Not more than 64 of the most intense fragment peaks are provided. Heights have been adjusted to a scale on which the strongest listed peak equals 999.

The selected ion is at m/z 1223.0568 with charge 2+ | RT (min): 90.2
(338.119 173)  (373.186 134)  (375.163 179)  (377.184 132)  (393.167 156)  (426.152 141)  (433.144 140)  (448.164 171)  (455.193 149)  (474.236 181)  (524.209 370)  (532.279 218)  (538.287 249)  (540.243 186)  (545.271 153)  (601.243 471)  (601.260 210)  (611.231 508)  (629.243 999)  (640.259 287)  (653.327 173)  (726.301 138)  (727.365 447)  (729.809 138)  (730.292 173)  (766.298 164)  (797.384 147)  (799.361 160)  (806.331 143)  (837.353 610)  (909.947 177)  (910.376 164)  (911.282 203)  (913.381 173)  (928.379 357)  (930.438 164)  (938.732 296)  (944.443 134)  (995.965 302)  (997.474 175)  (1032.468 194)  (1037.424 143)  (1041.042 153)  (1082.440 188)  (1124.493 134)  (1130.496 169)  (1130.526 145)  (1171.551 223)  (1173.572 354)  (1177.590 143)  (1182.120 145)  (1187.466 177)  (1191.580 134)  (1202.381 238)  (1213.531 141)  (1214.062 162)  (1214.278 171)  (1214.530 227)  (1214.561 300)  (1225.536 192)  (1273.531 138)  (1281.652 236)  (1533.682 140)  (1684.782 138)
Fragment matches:
727.37,y6
1173.57,y10
995.97,y17++
455.19,b4
629.24,b5 +C(pam)
726.30,b6 +P
928.38,b8 +TT
611.23,b5-H2O
910.38,b8-H2O
601.24,a5
1214.06,precursor-H2O++
1214.53,precursor-NH3++
1214.56,precursor-H2O++ M+1
Matches:
1) FGSYC(pam)PTTC(pam)GIADFLSTYQTK, probability 90%
Calculated mass: 2444.1028 Da | Intensity explained: 33% | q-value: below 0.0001 | From protein: Fibrinogen gamma chain (FGG, P02679) | Residues: 41-61 | Protein's organism: Homo sapiens | Observed mass: 2444.099 Da | Residues the ladder does not order: F1-Y4, C9-I11, A12-L15, S16-K21

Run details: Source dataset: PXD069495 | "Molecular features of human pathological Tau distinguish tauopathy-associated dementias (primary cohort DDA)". Sample organism: Homo sapiens. Recorded for this sample: material: cerebral cortex; clinical group: Alzheimer disease; extract: sarkosyl-insoluble fraction. The sample was digested using trypsin. Instrument = timsTOF Pro.